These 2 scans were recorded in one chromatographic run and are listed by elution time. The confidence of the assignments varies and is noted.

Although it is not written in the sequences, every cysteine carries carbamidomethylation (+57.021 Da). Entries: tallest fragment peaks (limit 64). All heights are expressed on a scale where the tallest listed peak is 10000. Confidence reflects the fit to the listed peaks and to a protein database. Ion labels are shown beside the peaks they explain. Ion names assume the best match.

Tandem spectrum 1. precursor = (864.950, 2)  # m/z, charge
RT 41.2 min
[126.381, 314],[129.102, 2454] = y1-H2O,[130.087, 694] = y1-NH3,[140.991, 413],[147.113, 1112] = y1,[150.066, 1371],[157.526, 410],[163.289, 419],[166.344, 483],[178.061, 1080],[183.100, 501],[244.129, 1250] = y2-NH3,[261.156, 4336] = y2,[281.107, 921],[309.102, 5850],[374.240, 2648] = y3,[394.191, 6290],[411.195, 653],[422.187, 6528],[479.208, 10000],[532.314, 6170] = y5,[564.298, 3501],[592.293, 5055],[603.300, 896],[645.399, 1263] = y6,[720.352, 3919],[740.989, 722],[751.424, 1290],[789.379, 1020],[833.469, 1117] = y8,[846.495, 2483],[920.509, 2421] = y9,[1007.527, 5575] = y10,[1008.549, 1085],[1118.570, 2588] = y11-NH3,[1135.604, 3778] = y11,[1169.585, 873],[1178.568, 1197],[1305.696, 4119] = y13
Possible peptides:
1) (+42.01)-HMIGLQSSSTLGTLNK - confident, 99%

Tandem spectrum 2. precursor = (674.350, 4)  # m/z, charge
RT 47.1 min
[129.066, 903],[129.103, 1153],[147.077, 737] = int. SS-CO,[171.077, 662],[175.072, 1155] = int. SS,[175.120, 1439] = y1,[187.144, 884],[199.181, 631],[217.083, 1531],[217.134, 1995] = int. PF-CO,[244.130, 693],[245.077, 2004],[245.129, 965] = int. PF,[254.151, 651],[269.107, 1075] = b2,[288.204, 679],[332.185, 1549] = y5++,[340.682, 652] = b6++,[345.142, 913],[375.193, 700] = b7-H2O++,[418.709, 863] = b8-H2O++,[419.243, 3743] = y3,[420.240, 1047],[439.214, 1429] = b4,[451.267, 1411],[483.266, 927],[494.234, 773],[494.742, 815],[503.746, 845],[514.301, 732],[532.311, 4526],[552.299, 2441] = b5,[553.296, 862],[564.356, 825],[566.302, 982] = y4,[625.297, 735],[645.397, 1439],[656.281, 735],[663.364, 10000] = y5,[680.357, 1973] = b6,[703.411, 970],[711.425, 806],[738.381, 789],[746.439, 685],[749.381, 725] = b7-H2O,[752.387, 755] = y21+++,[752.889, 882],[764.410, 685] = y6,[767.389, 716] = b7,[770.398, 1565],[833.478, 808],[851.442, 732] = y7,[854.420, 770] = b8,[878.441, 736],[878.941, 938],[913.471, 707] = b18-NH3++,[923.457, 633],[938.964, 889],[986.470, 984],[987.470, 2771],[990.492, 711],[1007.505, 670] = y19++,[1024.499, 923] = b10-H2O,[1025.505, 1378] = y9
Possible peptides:
1) HMIGLQSSSTLGTLNKSSSTPFPFR picked at isotope +1 - possible, 60%
2) HMIGLQSSSTLGTLN(+0.98)KSSSTPFPFR - unlikely, 30%
The 1 Da shift has two readings: isotope or deamidation.

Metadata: The sample derives from Homo sapiens. Digestion protease: trypsin. The technique used to fragment the peptides was HCD.